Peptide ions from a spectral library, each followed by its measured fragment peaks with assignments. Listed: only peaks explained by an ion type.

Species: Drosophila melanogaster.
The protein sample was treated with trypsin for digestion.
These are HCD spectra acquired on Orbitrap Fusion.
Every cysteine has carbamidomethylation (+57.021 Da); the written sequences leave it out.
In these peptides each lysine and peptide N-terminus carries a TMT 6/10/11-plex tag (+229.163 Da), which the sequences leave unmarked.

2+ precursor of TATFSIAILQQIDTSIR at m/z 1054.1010
- 120.081	0.19 [immonium F]
- 158.092	0.08 [y1-NH3]
- 175.119	0.51 [y1]
- 230.170	1.00 [cleaved tag]
- 242.150	0.09 [int. LQ]
- 271.176	0.11 [y2-NH3]
- 303.223	0.10 [a1]
- 331.219	0.22 [b1]
- 374.260	0.08 [a2]
- 402.255	0.29 [b2]
- 476.282	0.78 [y4]
- 503.304	0.25 [b3]
- 591.313	0.11 [y5]
- 632.355	0.08 [b4-H2O]
- 650.370	0.25 [b4]
- 709.411	0.12 [a5]
- 719.392	0.11 [b5-H2O]
- 737.405	0.46 [b5]
- 822.493	0.09 [a6]
- 850.488	0.24 [b6]
- 921.525	0.56 [b7]
- 943.489	0.10 [y8-NH3]
- 960.509	0.16 [y8]
- 1034.607	0.23 [b8]
- 1045.100	0.21 [p-H2O(2+)]
- 1073.595	0.25 [y9]
- 1147.690	0.08 [b9]
- 1186.677	0.18 [y10]
- 1257.716	0.45 [y11]
- 1275.743	0.12 [b10]
- 1370.803	0.14 [y12]
- 1457.829	0.37 [y13]
- 1604.892	0.17 [y14]
- 1705.945	0.09 [y15]
- 1776.981	0.28 [y16]
Match probability: 0.99

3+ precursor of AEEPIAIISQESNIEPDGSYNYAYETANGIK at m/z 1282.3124
- 136.076	0.16 [immonium Y]
- 200.139	0.06 [int. NI-CO]
- 216.098	0.13 [int. SQ]
- 228.134	0.07 [int. NI]
- 230.169	0.34 [cleaved tag]
- 258.108	0.07 [int. QE]
- 270.108	0.09 [int. PDG]
- 282.181	0.06 [int. PIA]
- 345.140	0.09 [int. SQE]
- 357.140	0.08 [int. PDGS]
- 376.275	0.49 [y1]
- 395.266	0.06 [int. PIAI]
- 430.250	0.11 [b2]
- 489.359	0.11 [y2]
- 531.299	0.06 [a3]
- 546.380	0.24 [y3]
- 559.293	0.54 [b3]
- 634.245	0.10 [int. PDGSYN]
- 656.345	0.16 [b4]
- 660.423	0.22 [y4]
- 731.461	0.16 [y5]
- 741.435	0.14 [a5]
- 769.430	0.35 [b5]
- 812.471	0.11 [a6]
- 832.509	0.18 [y6]
- 840.465	1.00 [b6]
- 953.550	0.68 [b7]
- 961.548	0.26 [y7]
- 1066.637	0.38 [b8]
- 1124.613	0.13 [y8]
- 1153.666	0.11 [b9]
- 1195.656	0.18 [y9]
- 1358.707	0.08 [y10]
- 1472.749	0.09 [y11]
- 1611.840	0.06 [b13]
- 1612.854	0.09 [b13 iso1]
Match probability: 0.99

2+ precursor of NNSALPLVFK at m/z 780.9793
- 120.081	0.03 [immonium F]
- 183.149	0.07 [int. LP-CO]
- 211.143	0.10 [int. LP]
- 230.169	0.68 [cleaved tag]
- 273.119	0.03 [int. NSA]
- 310.211	0.06 [int. PLV]
- 316.217	0.05 [a1]
- 344.212	0.20 [b1]
- 376.275	0.34 [y1]
- 430.261	0.07 [a2]
- 458.255	0.16 [b2]
- 517.293	0.10 [a3]
- 523.343	0.46 [y2]
- 527.276	0.02 [b3-H2O]
- 545.287	0.36 [b3]
- 588.330	0.22 [a4]
- 598.314	0.07 [b4-H2O]
- 599.297	0.05 [b4-NH3]
- 616.324	0.81 [b4]
- 622.412	0.26 [y3]
- 701.415	0.21 [a5]
- 712.383	0.06 [b5-NH3]
- 729.408	0.89 [b5]
- 735.495	0.07 [y4]
- 772.465	0.13 [p-NH3(2+)]
- 826.464	0.04 [b6]
- 832.548	1.00 [y5]
- 911.549	0.05 [a7]
- 922.519	0.04 [b7-NH3]
- 939.544	0.24 [b7]
- 945.630	0.13 [y6]
- 1010.617	0.04 [a8]
- 1016.669	0.03 [y7]
- 1038.615	0.13 [b8]
- 1103.699	0.05 [y8]
- 1185.682	0.04 [b9]
- 1217.745	0.04 [y9]
Match probability: 0.99

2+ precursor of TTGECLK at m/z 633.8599
- 133.043	0.03 [immonium C(cam)]
- 230.170	1.00 [cleaved tag]
- 288.119	0.03 [int. TGE]
- 303.222	0.16 [a1]
- 331.217	0.25 [b1]
- 347.102	0.03 [int. GEC]
- 376.275	0.40 [y1]
- 404.270	0.05 [a2]
- 414.254	0.02 [b2-H2O]
- 432.265	0.11 [b2]
- 448.149	0.02 [int. TGEC]
- 489.287	0.10 [b3]
- 489.359	0.17 [y2]
- 590.334	0.13 [a4]
- 618.329	0.28 [b4]
- 624.854	0.09 [p-H2O(2+)]
- 649.390	0.27 [y3]
- 750.364	0.16 [a5]
- 760.421	0.02 [y4-H2O]
- 778.360	0.31 [b5]
- 778.432	0.09 [y4]
- 835.453	0.23 [y5]
- 863.449	0.11 [a6]
- 891.443	0.15 [b6]
- 936.501	0.32 [y6]
Match probability: 0.99